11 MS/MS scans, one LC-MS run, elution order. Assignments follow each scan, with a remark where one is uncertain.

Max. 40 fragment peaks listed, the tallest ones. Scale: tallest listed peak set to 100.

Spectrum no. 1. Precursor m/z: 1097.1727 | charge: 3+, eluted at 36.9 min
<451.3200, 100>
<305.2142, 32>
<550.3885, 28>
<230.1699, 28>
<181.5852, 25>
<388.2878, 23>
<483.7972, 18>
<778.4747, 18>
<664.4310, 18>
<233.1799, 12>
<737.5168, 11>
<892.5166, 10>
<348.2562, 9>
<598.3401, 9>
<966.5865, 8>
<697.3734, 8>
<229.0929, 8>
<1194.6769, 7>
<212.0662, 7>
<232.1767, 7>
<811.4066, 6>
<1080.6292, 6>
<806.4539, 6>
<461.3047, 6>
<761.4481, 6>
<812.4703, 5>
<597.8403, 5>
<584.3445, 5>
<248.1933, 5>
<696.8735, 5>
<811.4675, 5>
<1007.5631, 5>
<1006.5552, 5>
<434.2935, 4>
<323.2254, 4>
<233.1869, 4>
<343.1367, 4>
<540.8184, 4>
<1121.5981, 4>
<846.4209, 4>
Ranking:
- (tmtpro)-K(tmtpro)NDNNM(ox)DNDS(ph)SDNNNNNNVK(tmtpro) isolated at M+1 [low, 45%]
- (tmtpro)-K(tmtpro)NDNNM(ox)DNDSS(ph)DNNNNNNVK(tmtpro) isolated at M+1 [low, 45%]
Taxon: Plasmodium falciparum
Annotated peaks under the best match: int(NN) at 229.0929, intact tag at 305.2142, int(NNN) at 343.1367, y1-NH3 at 434.2935, y1 at 451.3200, b3²⁺ at 483.7972, b4²⁺ at 540.8184, y2 at 550.3885, b5²⁺ at 597.8403, b5²⁺+i at 598.3401, y3 at 664.4310, b1 at 737.5168, y4-NH3 at 761.4481, y4 at 778.4747, y5 at 892.5166, b3 at 966.5865, y6 at 1006.5552, y6+i at 1007.5631, b4 at 1080.6292, b5 at 1194.6769

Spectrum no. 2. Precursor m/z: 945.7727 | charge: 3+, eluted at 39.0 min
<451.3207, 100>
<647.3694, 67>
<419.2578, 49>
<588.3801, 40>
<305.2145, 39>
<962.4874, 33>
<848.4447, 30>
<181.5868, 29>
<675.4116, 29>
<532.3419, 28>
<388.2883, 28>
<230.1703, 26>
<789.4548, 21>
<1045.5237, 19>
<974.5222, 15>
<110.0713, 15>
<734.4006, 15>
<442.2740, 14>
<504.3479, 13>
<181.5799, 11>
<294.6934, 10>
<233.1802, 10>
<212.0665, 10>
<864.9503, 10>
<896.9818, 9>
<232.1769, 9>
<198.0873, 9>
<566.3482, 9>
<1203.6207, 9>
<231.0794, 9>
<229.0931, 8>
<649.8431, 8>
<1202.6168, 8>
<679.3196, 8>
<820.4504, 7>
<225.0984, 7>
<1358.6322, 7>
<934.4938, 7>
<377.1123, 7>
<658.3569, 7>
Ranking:
- (tmtpro)-NIDSNNT(ph)M(ox)NDLGNNQNSHK(tmtpro) isolated at M+1 [fairly high, 95%]
Modifications: a TMTpro tag on the N-terminus, phosphorylation on T7, oxidation on M8 and a TMTpro tag on K19; Theoretical neutral mass: 2833.2947 Da; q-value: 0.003; Taxon: Plasmodium falciparum
Annotated peaks: immonium H at 110.0713, int(SH) at 225.0984, int(NN) at 229.0931, y2²⁺ at 294.6934, intact tag at 305.2145, int(M(ox)ND) at 377.1123, b1 at 419.2578, y1 at 451.3207, a2 at 504.3479, b2 at 532.3419, y2 at 588.3801, b3 at 647.3694, y9-NH3²⁺ at 649.8431, y9²⁺ at 658.3569, y3 at 675.4116, b4 at 734.4006, y4 at 789.4548, a5 at 820.4504, b5 at 848.4447, a6 at 934.4938, b6 at 962.4874, b7-H3PO4 at 1045.5237, y8 at 1202.6168, y8+i at 1203.6207

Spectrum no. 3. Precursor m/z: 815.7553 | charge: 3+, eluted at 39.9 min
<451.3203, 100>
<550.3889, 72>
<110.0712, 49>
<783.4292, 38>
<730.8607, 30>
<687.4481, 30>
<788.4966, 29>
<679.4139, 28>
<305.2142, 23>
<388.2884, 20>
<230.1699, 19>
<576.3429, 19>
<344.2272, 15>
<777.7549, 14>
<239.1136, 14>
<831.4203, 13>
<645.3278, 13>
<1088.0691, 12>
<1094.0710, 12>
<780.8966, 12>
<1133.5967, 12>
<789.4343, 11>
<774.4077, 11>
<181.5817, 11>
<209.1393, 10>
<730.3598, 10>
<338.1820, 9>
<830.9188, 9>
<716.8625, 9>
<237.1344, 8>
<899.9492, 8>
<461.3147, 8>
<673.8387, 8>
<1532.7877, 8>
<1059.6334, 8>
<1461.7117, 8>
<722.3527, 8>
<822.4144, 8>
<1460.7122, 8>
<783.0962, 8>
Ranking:
- (tmtpro)-RDES(ph)ETGVQGNVTHVK(tmtpro) isolated at M+1 [medium, 70%]
- (tmtpro)-RDESET(ph)GVQGNVTHVK(tmtpro) isolated at M+1 [very low, 20%]
Taxon: Plasmodium falciparum
Annotated peaks under the best match: immonium H at 110.0712, int(HV-CO) at 209.1393, int(HV) at 237.1344, int(TH) at 239.1136, intact tag at 305.2142, int(VTH) at 338.1820, y3²⁺ at 344.2272, y1 at 451.3203, b1 at 461.3147, y2 at 550.3889, b2 at 576.3429, y3 at 687.4481, b11-H3PO4²⁺ at 730.3598, b11-H3PO4²⁺+i at 730.8607, b4-H3PO4 at 774.4077, y4 at 788.4966

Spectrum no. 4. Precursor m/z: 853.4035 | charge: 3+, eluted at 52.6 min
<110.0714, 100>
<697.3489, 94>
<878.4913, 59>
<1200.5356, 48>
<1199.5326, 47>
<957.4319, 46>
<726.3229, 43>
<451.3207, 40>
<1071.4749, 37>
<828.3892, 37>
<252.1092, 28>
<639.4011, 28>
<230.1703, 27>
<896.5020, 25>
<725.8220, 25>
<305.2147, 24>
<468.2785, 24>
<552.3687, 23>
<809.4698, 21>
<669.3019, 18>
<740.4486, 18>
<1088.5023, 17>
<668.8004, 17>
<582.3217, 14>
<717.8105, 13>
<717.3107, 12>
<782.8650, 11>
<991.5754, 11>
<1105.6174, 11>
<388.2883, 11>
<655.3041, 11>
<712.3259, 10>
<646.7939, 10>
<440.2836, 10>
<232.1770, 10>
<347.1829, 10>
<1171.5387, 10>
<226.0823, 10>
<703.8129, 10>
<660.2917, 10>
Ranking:
- (tmtpro)-YNDMENQHNLSS(ph)TSTK(tmtpro) isolated at M+1 [fairly high, 85%]
- (tmtpro)-YNDMENQHNLS(ph)STSTK(tmtpro) isolated at M+1 [very low, 10%]
Modifications: a TMTpro tag on the N-terminus, phosphorylation on S12 and a TMTpro tag on K16; Theoretical neutral mass: 2556.1813 Da; Taxon: Plasmodium falciparum
Annotated peaks under the best match: immonium H at 110.0714, int(HN) at 252.1092, intact tag at 305.2147, a1 at 440.2836, y1 at 451.3207, b1 at 468.2785, y2 at 552.3687, b2 at 582.3217, y3 at 639.4011, b8-NH3²⁺ at 660.2917, b8²⁺ at 668.8004, b8²⁺+i at 669.3019, b3 at 697.3489, b9-NH3²⁺ at 717.3107, b9-NH3²⁺+i at 717.8105, b9²⁺ at 725.8220, b9²⁺+i at 726.3229, y4 at 740.4486, y5-H3PO4 at 809.4698, b4 at 828.3892, y6-H3PO4 at 896.5020, b5 at 957.4319, b6 at 1071.4749, a7 at 1171.5387, b7 at 1199.5326, b7+i at 1200.5356

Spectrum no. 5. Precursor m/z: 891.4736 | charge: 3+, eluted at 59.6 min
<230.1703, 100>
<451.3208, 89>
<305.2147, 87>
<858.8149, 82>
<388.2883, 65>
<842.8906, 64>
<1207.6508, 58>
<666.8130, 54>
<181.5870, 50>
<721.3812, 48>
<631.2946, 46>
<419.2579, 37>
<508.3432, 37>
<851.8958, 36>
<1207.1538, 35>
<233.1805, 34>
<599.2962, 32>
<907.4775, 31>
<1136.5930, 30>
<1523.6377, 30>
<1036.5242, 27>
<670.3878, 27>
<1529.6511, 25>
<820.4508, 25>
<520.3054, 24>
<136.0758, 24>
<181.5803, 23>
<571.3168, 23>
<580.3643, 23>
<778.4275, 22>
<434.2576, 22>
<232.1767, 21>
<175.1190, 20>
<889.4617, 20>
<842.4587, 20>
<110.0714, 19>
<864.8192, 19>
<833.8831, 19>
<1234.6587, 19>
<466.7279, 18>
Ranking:
- (tmtpro)-NTSNVSEVVK(tmtpro)ES(ph)EEK(tmtpro) isolated at M+1 [high, 99%]
Modifications: a TMTpro tag on the N-terminus, a TMTpro tag on K10, phosphorylation on S12 and a TMTpro tag on K15; Theoretical neutral mass: 2670.3935 Da; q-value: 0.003; Taxon: Plasmodium falciparum
Annotated peaks: intact tag at 305.2147, b1 at 419.2579, y1 at 451.3208, b2 at 520.3054, y2 at 580.3643, y6-H3PO4²⁺ at 670.3878, b4 at 721.3812, y4-H3PO4 at 778.4275, b5 at 820.4508, b6 at 907.4775, b7 at 1036.5242, b9 at 1234.6587

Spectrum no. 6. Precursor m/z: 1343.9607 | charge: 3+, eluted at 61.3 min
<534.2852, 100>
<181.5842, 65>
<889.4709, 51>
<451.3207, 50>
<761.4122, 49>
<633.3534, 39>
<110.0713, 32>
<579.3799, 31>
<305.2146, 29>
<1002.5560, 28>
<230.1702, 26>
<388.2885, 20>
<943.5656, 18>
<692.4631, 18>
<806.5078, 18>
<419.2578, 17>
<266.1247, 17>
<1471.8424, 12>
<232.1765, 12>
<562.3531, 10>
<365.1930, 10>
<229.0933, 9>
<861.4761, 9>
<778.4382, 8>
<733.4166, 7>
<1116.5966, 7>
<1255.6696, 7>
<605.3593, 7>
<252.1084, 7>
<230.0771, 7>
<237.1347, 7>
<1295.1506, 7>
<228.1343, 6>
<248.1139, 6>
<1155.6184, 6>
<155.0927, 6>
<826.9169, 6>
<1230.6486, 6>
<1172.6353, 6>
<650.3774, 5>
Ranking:
- (tmtpro)-NDVQQINNSQNNNDNYVHQMT(ph)NDHNIQK(tmtpro) isolated at M+2 [low, 50%]
- (tmtpro)-NDVQQINNS(ph)QNNNDNYVHQMTNDHNIQK(tmtpro) isolated at M+2 [very low, 35%]
- (tmtpro)-NDVQQINNSQNNNDNY(ph)VHQMTNDHNIQK(tmtpro) isolated at M+2 [very low, 5%]
Taxon: Plasmodium falciparum
Annotated peaks under the best match: immonium H at 110.0713, int(VQ) at 228.1343, int(NN) at 229.0933, int(ND) at 230.0771, int(VH) at 237.1347, int(HN) at 252.1084, int(HQ) at 266.1247, intact tag at 305.2146, int(VHQ) at 365.1930, b1 at 419.2578, y1 at 451.3207, b2 at 534.2852, y2-NH3 at 562.3531, y2 at 579.3799, a3 at 605.3593, b3 at 633.3534, y3 at 692.4631, a4 at 733.4166, b4 at 761.4122, y4 at 806.5078, a5 at 861.4761, b5 at 889.4709, y5 at 943.5656, b6 at 1002.5560, b7 at 1116.5966, y7-NH3 at 1155.6184, y7 at 1172.6353, b8 at 1230.6486, y8-H3PO4 at 1255.6696

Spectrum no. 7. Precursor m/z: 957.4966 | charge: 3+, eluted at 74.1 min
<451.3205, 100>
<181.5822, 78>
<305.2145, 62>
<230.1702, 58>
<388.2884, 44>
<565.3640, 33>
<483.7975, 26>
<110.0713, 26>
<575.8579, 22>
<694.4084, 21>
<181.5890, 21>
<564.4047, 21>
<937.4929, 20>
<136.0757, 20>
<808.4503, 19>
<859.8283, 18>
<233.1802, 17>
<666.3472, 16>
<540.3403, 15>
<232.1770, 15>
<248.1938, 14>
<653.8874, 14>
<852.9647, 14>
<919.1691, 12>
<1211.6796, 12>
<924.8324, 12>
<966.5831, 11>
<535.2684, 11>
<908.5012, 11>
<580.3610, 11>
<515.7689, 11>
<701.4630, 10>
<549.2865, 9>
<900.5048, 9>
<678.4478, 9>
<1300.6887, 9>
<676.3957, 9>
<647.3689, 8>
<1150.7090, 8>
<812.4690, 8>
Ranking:
- (tmtpro)-K(tmtpro)NDLASS(ph)VNDSIENENK(tmtpro) isolated at M+1 [low, 60%]
- (tmtpro)-K(tmtpro)NDLAS(ph)SVNDSIENENK(tmtpro) isolated at M+1 [very low, 35%]
Taxon: Plasmodium falciparum
Annotated peaks under the best match: intact tag at 305.2145, y1 at 451.3205, b3²⁺ at 483.7975, b4²⁺ at 540.3403, y2 at 565.3640, b5²⁺ at 575.8579, b7-H3PO4²⁺ at 653.8874, y3-H2O at 676.3957, y3 at 694.4084, y4 at 808.4503, y5 at 937.4929, b3 at 966.5831, b5 at 1150.7090

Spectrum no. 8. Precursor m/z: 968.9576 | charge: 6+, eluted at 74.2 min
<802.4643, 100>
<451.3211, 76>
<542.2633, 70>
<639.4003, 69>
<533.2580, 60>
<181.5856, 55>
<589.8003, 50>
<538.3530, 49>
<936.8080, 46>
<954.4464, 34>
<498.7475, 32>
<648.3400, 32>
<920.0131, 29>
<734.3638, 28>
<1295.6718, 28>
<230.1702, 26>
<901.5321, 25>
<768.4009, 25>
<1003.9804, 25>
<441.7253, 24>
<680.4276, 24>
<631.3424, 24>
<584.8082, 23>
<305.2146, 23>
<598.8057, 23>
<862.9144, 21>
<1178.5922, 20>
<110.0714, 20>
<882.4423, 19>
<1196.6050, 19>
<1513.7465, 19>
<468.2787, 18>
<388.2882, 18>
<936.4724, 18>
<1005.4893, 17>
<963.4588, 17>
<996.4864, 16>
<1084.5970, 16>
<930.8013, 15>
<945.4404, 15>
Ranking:
- (tmtpro)-QEGN(deam)TDEQEHIQS(ph)DHHDDK(tmtpro)S(ph)NGNNEEPVELK(tmtpro)EEEITQK(tmtpro) isolated at M+1 [very low, 35%]
- (tmtpro)-QEGNTDEQEHIQS(ph)DHHDDK(tmtpro)S(ph)N(deam)GNNEEPVELK(tmtpro)EEEITQK(tmtpro) isolated at M+1 [very low, 5%]
Annotated peaks under the best match: immonium H at 110.0714, intact tag at 305.2146, y1 at 451.3211, y3 at 680.4276, b4 at 734.3638

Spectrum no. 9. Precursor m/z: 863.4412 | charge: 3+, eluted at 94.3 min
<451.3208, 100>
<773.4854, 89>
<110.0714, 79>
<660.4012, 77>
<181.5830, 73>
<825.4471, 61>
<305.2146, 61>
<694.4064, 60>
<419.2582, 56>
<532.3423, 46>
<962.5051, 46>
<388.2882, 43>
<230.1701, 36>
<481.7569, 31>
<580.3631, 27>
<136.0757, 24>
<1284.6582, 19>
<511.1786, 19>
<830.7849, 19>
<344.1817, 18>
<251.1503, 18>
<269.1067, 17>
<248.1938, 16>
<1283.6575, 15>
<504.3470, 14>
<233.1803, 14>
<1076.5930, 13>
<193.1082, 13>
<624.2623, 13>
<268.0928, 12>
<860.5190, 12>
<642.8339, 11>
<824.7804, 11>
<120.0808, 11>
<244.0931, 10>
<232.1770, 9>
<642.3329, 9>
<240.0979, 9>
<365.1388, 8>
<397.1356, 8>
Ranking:
- (tmtpro)-NLQLSS(ph)EENIIHMNEK(tmtpro) isolated at M+1 [fairly high, 90%]
- (tmtpro)-NLQLS(ph)SEENIIHMNEK(tmtpro) isolated at M+1 [very low, 5%]
Modifications: a TMTpro tag on the N-terminus, phosphorylation on S6 and a TMTpro tag on K16; Theoretical neutral mass: 2586.3010 Da; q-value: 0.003; Taxon: Plasmodium falciparum
Annotated peaks under the best match: immonium H at 110.0714, int(EN) at 244.0931, int(IH) at 251.1503, int(HM) at 269.1067, intact tag at 305.2146, b1 at 419.2582, y1 at 451.3208, y5²⁺ at 481.7569, a2 at 504.3470, b2 at 532.3423, y2 at 580.3631, b3 at 660.4012, y3 at 694.4064, b4 at 773.4854, y4 at 825.4471, b5 at 860.5190, y5 at 962.5051

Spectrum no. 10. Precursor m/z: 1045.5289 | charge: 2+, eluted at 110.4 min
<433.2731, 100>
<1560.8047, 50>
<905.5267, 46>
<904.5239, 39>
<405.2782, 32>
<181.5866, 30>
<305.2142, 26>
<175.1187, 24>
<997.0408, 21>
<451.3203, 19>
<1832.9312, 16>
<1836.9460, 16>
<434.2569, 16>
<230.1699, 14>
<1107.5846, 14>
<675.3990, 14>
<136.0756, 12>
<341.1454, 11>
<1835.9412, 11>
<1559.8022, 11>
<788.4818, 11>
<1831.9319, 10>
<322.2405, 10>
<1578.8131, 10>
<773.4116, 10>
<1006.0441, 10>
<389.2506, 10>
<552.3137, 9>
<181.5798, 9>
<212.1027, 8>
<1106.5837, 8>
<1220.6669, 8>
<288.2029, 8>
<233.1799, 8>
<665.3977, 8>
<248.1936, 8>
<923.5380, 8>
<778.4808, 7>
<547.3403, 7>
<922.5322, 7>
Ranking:
- (tmtpro)-QPNEIS(ph)N(deam)GSILYTLR [fairly high, 90%]
Modifications: a TMTpro tag on the N-terminus, phosphorylation on S6 and deamidation on N7; Theoretical neutral mass: 2089.0417 Da; Mass error: +0.7 ppm; Taxon: Plasmodium falciparum
Annotated peaks: immonium Y at 136.0756, y1 at 175.1187, int(PN) at 212.1027, y2 at 288.2029, intact tag at 305.2142, int(PNE) at 341.1454, y3 at 389.2506, a1 at 405.2782, b1 at 433.2731, y4 at 552.3137, y5 at 665.3977, b4 at 773.4116, y6 at 778.4808, y8-H2O at 904.5239, y8 at 922.5322, y8+i at 923.5380, y10-H3PO4 at 1106.5837, y14-H3PO4 at 1559.8022

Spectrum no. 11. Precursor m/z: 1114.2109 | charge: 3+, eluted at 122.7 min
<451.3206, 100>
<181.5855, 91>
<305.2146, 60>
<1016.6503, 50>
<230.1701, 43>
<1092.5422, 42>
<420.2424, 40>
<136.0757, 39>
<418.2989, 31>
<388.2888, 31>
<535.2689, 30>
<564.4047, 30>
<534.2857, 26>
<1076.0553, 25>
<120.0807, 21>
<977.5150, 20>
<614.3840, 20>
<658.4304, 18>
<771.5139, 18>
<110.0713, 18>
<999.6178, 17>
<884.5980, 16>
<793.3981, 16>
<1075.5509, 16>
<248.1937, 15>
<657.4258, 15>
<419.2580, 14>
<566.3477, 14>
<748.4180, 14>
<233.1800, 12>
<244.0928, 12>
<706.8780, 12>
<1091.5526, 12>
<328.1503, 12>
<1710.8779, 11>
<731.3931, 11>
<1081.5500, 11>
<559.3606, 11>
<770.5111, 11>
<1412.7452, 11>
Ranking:
- (tmtpro)-N(deam)DLTLDDPT(ph)ELISDEGNNYLRDK(tmtpro) isolated at M+1 [fairly high, 85%]
Modifications: a TMTpro tag on the N-terminus, deamidation on N1, phosphorylation on T9 and a TMTpro tag on K23; Theoretical neutral mass: 3338.6052 Da; Taxon: Plasmodium falciparum
Annotated peaks: immonium Y at 136.0757, intact tag at 305.2146, b1 at 420.2424, y1 at 451.3206, b2 at 535.2689, y2 at 566.3477, y9²⁺ at 706.8780, b4-H2O at 731.3931, b6 at 977.5150, y16-H3PO4²⁺ at 1075.5509, y16-H3PO4²⁺+i at 1076.0553, b7 at 1092.5422, y9 at 1412.7452, y12-NH3 at 1710.8779

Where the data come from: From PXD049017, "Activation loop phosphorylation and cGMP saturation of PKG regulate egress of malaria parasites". Organism: Plasmodium falciparum 3D7. The sample: strain: 3D7; material: schizonts; treatment: compound 2 for 2 h then washout for 15 min; extract: phosphopeptides (SMOAC TiO2 and Fe-NTA), high pH reversed-phase fraction; tmt mix: PKG-GFP control, pkg T695A and pkg T695E lines (rapamycin treated), 3 biological x 2 technical replicates; fraction: 4. The protease used was trypsin. The fragmentation method was HCD, and the measurements were made on Orbitrap Eclipse.